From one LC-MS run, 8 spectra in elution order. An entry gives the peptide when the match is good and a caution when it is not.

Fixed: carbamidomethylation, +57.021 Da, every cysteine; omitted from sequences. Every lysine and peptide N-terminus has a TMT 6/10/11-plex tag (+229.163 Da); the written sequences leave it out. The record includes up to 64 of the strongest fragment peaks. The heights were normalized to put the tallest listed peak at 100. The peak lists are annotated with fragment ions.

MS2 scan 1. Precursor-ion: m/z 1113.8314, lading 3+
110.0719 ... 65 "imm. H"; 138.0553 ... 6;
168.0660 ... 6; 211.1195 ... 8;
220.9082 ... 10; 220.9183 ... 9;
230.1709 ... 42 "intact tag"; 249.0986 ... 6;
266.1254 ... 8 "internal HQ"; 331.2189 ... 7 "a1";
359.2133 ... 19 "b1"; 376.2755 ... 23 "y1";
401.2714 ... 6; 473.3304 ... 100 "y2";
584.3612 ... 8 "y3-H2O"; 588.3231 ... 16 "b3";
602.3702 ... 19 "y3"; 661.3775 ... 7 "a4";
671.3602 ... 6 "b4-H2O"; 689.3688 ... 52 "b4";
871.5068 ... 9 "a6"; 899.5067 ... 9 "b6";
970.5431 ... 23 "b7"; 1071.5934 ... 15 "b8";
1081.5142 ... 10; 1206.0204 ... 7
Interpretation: ETQTPLATHQS(+79.97)EEDEEDEEMVEPK (prob. 0.90)
Chemical formula: C130[13C]8H218N31[15N]2O58PS; Share of listed intensity explained: 86%; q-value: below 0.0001; Residues the ladder does not order: T2-Q3, P5-L6, H9-V21

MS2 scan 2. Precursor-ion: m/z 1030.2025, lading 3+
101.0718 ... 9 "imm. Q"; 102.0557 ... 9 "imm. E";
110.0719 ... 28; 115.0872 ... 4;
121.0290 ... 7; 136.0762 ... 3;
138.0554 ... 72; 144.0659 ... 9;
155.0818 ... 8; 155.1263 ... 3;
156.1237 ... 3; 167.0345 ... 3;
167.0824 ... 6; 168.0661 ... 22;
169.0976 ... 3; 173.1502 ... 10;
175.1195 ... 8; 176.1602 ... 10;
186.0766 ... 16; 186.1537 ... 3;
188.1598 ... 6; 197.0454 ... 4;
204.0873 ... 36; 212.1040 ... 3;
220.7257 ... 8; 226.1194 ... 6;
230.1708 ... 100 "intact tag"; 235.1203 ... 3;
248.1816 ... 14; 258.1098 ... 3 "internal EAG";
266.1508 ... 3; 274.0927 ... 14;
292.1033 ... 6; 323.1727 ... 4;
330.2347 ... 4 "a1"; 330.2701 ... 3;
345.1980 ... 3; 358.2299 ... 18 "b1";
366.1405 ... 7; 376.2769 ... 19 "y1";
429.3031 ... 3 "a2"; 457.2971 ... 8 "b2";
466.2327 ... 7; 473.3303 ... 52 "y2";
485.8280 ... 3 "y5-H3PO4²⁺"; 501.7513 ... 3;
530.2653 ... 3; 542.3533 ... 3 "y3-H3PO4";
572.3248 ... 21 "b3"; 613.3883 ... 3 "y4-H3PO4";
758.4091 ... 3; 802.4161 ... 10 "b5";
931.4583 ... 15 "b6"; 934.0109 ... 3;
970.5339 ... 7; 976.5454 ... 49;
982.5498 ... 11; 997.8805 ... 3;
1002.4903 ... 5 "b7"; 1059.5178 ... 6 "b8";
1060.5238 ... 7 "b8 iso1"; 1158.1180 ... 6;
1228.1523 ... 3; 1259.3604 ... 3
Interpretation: QVDTEEAGM(+15.99)VTAATASNVKAS(+79.97)PK (prob. 0.98)
Chemical formula: C119[13C]12H222N30[15N]3O47PS; Share of listed intensity explained: 41%; Residues the ladder does not order: T4-E5, M9-S21

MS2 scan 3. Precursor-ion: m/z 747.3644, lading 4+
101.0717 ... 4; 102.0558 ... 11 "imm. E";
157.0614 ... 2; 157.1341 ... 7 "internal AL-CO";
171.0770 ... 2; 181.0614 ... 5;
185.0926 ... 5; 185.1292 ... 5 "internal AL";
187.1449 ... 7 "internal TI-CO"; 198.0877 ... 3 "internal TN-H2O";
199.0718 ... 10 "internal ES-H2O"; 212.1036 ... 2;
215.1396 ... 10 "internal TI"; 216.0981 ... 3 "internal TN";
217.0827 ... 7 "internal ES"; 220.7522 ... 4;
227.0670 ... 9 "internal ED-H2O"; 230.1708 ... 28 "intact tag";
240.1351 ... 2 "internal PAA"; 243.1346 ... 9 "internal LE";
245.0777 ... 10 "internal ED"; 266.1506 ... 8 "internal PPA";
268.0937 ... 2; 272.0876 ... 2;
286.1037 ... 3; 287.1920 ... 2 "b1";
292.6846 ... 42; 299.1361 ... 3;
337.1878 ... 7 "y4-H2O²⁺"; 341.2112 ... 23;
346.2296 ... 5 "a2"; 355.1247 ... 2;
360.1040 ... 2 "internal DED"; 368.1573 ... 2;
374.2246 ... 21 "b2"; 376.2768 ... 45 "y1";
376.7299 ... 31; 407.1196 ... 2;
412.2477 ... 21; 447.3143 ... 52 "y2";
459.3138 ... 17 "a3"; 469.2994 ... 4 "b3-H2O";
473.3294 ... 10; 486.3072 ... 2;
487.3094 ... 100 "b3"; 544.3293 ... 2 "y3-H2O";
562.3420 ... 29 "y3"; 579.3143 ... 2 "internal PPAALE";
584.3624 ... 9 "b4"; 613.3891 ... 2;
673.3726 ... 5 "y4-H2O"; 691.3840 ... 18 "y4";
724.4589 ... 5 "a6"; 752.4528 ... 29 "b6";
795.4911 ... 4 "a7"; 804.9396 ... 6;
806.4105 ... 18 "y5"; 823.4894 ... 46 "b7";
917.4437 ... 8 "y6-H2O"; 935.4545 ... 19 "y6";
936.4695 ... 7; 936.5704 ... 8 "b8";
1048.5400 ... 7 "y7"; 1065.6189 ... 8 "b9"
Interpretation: GSLPPAALESSDS(+79.97)TNTTIEDEDAK (prob. 0.20); GSLPPAALES(+79.97)SDSTNTTIEDEDAK (prob. 0.20); GSLPPAALESS(+79.97)DSTNTTIEDEDAK (prob. 0.20); GSLPPAALESSDST(+79.97)NTTIEDEDAK (prob. 0.15); another sequence or form (prob. 0.25)
Localization is not certain.

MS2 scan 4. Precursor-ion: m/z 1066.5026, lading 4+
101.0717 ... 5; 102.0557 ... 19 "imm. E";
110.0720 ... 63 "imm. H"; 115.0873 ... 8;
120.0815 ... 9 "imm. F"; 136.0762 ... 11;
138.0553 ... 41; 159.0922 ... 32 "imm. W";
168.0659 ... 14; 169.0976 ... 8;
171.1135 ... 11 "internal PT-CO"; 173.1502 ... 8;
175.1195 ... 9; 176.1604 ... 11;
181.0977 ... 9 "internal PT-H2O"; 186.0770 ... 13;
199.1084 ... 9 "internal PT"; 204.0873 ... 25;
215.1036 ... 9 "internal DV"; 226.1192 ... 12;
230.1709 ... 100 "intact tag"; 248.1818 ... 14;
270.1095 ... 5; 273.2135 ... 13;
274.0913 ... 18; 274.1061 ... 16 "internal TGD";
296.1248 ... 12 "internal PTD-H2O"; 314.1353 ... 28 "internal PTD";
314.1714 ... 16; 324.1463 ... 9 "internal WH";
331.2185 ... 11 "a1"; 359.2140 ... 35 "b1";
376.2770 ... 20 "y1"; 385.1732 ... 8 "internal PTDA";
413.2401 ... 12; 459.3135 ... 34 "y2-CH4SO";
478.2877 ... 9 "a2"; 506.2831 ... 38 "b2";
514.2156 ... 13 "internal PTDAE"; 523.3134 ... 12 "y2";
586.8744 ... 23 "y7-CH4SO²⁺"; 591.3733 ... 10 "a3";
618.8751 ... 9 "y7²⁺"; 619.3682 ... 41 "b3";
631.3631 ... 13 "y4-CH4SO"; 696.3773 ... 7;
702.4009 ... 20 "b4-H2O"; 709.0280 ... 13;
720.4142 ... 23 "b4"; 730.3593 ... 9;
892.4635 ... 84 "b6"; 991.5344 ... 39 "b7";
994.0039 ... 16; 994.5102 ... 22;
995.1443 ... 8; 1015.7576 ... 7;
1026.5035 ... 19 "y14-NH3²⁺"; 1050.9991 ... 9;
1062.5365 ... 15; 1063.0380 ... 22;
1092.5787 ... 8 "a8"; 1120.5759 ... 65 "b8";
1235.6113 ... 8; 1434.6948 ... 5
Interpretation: EFITGDVEPTDAES(+79.97)AWHSENEEEDKLAGDM(+15.99)K (prob. 0.35); EFITGDVEPTDAESAWHS(+79.97)ENEEEDKLAGDM(+15.99)K (prob. 0.35); EFITGDVEPT(+79.97)DAESAWHSENEEEDKLAGDM(+15.99)K (prob. 0.20)
Localization is not certain.

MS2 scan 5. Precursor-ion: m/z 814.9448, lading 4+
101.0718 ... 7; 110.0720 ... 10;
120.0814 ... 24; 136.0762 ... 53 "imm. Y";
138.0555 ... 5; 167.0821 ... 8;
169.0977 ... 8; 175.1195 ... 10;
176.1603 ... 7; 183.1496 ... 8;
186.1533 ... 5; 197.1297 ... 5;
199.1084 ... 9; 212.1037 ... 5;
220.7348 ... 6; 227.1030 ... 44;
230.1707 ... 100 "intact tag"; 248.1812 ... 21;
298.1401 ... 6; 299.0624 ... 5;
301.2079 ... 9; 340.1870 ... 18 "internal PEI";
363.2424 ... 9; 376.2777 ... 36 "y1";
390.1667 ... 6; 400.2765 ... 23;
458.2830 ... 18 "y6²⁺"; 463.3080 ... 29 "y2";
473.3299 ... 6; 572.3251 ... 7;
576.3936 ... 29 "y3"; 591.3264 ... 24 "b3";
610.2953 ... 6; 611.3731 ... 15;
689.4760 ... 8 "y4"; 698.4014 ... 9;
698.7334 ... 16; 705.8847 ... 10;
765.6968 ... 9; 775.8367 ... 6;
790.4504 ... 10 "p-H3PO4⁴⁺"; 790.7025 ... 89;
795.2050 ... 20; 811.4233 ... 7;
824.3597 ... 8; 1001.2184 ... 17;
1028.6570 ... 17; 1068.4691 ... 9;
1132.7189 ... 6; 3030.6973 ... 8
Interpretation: TM(+15.99)IARAVANEVGAYVS(+79.97)VINGPEIISK (prob. 0.35); TM(+15.99)IARAVANEVGAY(+79.97)VSVINGPEIISK (prob. 0.25); another sequence or form (prob. 0.40)
Localization is not certain.

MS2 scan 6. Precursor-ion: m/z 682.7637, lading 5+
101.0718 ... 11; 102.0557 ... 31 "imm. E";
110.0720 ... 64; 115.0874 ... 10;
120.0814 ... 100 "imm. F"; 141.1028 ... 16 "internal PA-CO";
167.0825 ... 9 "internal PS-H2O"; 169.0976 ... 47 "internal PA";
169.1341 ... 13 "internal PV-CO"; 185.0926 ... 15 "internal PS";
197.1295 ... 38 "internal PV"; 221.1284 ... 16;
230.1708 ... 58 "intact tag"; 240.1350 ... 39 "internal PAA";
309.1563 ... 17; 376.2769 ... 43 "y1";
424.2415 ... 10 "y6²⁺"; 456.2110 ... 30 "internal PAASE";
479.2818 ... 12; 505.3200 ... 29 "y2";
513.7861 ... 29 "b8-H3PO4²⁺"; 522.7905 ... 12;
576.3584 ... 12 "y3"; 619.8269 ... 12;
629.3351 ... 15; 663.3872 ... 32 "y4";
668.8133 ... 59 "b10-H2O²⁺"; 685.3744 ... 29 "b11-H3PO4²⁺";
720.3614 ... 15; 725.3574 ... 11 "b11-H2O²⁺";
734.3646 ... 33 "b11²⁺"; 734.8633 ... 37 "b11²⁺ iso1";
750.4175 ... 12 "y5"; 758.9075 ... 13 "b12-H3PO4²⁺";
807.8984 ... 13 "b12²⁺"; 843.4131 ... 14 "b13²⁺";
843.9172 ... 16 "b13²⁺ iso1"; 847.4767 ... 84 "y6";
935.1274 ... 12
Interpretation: RRGSGS(+79.97)VDETLFALPAASEPVIPSSAEK (prob. 0.35); RRGSGSVDET(+79.97)LFALPAASEPVIPSSAEK (prob. 0.30); RRGS(+79.97)GSVDETLFALPAASEPVIPSSAEK (prob. 0.20)
Localization is not certain.

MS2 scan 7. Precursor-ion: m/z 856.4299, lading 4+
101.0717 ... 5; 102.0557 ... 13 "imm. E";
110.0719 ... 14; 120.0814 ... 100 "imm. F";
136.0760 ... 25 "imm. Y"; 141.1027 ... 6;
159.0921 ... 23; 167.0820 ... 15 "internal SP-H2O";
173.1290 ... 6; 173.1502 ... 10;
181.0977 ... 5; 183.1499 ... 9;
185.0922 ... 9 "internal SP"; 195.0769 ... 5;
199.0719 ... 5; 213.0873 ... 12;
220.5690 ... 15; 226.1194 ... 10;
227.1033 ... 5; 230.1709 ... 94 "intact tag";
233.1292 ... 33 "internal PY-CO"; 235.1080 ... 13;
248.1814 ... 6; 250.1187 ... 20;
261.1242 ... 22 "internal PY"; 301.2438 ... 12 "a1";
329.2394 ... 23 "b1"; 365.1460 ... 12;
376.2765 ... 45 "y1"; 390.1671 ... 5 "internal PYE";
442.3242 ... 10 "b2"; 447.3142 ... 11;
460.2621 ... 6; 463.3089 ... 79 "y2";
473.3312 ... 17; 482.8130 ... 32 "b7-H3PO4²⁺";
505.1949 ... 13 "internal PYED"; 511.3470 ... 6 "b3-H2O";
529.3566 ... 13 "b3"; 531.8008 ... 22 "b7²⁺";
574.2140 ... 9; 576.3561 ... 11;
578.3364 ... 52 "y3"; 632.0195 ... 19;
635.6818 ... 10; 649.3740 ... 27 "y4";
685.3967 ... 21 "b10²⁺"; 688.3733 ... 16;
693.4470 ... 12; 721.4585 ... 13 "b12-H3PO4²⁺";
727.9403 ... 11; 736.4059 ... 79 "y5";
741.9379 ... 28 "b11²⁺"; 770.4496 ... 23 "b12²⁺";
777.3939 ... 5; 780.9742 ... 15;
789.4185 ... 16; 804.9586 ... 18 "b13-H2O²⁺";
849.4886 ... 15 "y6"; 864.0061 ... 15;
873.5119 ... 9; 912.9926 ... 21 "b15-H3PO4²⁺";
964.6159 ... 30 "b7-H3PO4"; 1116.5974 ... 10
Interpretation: VLSPLRS(+79.97)PPLLGSES(+79.97)PYEDFLSADSK (prob. 0.45); VLSPLRS(+79.97)PPLLGS(+79.97)ESPYEDFLSADSK (prob. 0.45)
Localization is not certain.

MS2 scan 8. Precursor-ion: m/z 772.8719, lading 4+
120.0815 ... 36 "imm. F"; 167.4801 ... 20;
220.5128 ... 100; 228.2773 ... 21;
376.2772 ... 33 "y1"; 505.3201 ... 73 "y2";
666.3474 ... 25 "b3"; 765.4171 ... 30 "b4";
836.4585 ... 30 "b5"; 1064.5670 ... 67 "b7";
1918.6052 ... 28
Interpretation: LCYVALDFEQEMATAASSS(+79.97)SLEK (prob. 0.20); LCYVALDFEQEMATAASSSS(+79.97)LEK (prob. 0.20); LCYVALDFEQEMATAAS(+79.97)SSSLEK (prob. 0.20); LCYVALDFEQEMATAASS(+79.97)SSLEK (prob. 0.15); another sequence or form (prob. 0.25)
Localization is not certain.

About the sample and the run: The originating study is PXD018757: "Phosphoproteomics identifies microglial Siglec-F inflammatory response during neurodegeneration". The sample comes from Mus musculus. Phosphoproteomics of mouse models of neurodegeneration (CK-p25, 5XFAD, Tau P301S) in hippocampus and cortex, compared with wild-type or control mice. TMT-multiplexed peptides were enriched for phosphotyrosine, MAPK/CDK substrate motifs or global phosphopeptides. Sample conditions: method: TMT labelled, phosphopeptide enrichment, LC-MS/MS. Proteins were subjected to digestion with trypsin. The method of fragmentation was HCD.